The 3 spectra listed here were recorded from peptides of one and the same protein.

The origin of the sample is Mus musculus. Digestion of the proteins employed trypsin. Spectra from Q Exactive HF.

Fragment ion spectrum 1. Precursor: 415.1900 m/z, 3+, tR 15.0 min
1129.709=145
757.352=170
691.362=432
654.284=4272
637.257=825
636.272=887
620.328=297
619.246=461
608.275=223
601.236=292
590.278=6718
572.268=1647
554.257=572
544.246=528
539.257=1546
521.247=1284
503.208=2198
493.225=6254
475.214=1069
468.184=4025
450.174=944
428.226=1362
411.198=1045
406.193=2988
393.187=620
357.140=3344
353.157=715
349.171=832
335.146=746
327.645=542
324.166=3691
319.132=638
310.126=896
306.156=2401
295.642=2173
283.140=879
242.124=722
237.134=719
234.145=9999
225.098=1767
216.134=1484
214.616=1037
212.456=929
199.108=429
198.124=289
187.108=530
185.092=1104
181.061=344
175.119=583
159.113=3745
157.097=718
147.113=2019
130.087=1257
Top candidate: SVHSQDPSGDSK
Estimated probability: 99%
Lower-ranked matches: none in contention
Peak labels: y1-NH3+ (130.087) | y1+ (147.113) | internal-PS-CO (157.097) | a2+ (159.113) | internal-PS (185.092) | b2+ (187.108) | y2-H2O+ (216.134) | internal-HS (225.098) | y2+ (234.145) | internal-VH (237.134) | y6++ (295.642) | b3-H2O+ (306.156) | b6-NH3++ (319.132) | b3+ (324.166) | b6++ (327.645) | y3+ (349.171) | y7++ (353.157) | internal-DPSG (357.140) | b4-H2O+ (393.187) | y4+ (406.193) | b4+ (411.198) | internal-HSQD (468.184) | y5-H2O+ (475.214) | y5+ (493.225) | b5-H2O+ (521.247) | b5+ (539.257) | y6-H2O+ (572.268) | y6+ (590.278) | b6-H2O+ (636.272) | b6-NH3+ (637.257) | b6+ (654.284)

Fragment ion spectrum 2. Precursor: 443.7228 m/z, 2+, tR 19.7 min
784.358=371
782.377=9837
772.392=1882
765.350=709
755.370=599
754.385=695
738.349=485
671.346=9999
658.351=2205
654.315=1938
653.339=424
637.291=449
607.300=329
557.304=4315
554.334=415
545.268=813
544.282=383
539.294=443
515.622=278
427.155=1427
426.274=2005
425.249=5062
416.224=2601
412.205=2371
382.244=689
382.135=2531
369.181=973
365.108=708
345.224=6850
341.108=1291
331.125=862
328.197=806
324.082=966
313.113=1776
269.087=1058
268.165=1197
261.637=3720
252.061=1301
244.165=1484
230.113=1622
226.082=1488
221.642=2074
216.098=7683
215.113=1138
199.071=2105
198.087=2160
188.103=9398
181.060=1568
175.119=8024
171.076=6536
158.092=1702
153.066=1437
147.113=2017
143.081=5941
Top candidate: NTNDPGLR
Estimated probability: 99%
Lower-ranked matches: none in contention
Peak labels: y1-NH3+ (158.092) | y1+ (175.119) | a2+ (188.103) | b2-H2O+ (198.087) | b2-NH3+ (199.071) | b2+ (216.098) | y4++ (221.642) | internal-PGL (268.165) | b3-NH3+ (313.113) | y3-NH3+ (328.197) | internal-TND (331.125) | y3+ (345.224) | y4-NH3+ (425.249) | b4-H2O+ (427.155) | y5-H2O+ (539.294) | y5+ (557.304) | y6-H2O+ (653.339) | y6-NH3+ (654.315) | y6+ (671.346) | y7-H2O+ (754.385) | y7-NH3+ (755.370) | y7+ (772.392)

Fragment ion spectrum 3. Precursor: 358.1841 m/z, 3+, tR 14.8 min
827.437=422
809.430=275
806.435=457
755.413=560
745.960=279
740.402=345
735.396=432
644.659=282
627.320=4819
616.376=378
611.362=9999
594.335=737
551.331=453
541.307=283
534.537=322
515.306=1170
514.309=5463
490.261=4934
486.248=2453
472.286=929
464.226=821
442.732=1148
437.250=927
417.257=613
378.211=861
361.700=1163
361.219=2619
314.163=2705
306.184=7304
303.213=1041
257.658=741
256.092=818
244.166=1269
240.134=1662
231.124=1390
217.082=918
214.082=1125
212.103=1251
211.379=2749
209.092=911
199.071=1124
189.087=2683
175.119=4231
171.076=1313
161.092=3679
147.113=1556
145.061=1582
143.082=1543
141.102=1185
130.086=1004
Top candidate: TSGSEPPNKR
Estimated probability: 99%
Lower-ranked matches: none in contention
Peak labels: internal-SG (145.061) | a2+ (161.092) | b2-H2O+ (171.076) | y1+ (175.119) | b2+ (189.087) | internal-SE-H2O (199.071) | internal-PN (212.103) | internal-SE (217.082) | y4++ (257.658) | y2+ (303.213) | y5++ (306.184) | y6-H2O++ (361.700) | y3+ (417.257) | internal-PPNK (437.250) | y8++ (442.732) | y9++ (486.248) | y4+ (514.309) | y5-NH3+ (594.335) | y5+ (611.362) | y6+ (740.402) | y7-H2O+ (809.430) | y7+ (827.437)
Probable co-eluting peptide: TSEKHESVR (3+, m/z 358.18): y3+ (361.219) | y4+ (490.261) | y5+ (627.320) | y6+ (755.413)

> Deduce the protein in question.
Transcriptional regulator Kaiso (Zbtb33, Q8BN78).

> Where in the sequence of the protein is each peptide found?
NTNDPGLR (396-403), TSGSEPPNKR (464-473), SVHSQDPSGDSK (569-580).

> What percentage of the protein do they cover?
30 of 671 residues covered (4%).